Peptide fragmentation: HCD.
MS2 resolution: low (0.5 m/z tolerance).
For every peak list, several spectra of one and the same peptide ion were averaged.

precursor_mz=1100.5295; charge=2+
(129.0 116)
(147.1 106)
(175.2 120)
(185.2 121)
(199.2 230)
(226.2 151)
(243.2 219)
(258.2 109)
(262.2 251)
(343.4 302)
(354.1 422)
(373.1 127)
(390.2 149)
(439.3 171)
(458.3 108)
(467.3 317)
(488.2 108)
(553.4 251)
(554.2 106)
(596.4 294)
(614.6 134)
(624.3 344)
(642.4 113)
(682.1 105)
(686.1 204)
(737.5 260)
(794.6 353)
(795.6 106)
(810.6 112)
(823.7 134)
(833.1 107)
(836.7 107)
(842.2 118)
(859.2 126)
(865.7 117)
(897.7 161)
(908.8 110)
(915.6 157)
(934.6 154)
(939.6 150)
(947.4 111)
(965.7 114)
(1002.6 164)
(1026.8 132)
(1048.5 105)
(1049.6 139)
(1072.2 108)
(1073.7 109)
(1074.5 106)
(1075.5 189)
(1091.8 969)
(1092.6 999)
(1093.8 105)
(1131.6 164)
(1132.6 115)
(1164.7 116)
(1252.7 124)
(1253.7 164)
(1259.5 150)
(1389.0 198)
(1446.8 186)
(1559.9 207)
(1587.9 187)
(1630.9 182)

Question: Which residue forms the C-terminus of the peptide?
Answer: It is lysine (K).

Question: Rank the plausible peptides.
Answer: QELLEAQEQEHQLAYQDK - 99%

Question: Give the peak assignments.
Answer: 147.1 [y1], 262.2 [y2], 390.2 [y3], 553.4 [y4], 624.3 [y5], 737.5 [y6], 865.7 [y7], 1002.6 [y8], 1131.6 [y9], 1587.9 [y13], 794.6 [y13++], 859.2 [y14++], 915.6 [y15++], 258.2 [b2], 354.1 [b3-NH3], 467.3 [b4-NH3], 596.4 [b5-NH3], 1446.8 [b12-NH3], 1559.9 [b13-NH3], 1630.9 [b14-NH3], 343.4 [a3], 1091.8 [prec-H2O++], 554.2 [y4 M+1], 1132.6 [y9 M+1]

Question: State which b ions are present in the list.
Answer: b2.